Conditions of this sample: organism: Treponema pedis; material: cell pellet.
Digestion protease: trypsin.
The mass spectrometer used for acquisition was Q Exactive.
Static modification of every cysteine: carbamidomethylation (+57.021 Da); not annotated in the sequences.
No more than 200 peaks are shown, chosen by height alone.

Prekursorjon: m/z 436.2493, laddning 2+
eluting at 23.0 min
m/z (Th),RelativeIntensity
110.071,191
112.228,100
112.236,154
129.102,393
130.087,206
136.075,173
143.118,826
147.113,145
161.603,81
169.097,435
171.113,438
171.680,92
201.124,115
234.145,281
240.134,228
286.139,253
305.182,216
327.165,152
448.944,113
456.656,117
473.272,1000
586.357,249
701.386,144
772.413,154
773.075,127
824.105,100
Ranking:
* VADIPAASK [0.99]
Modifications: none
Intensity explained: 79%
Bond coverage: 7 of 8
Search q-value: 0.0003
What each peak is: 129.10 (y1-H2O) | 130.09 (y1-NH3) | 143.12 (a2) | 147.11 (y1) | 169.10 (PA internal) | 171.11 (b2) | 234.15 (y2) | 240.13 (PAA internal) | 286.14 (b3) | 305.18 (y3) | 327.17 (PAAS internal) | 473.27 (y5) | 586.36 (y6) | 701.39 (y7) | 772.41 (y8)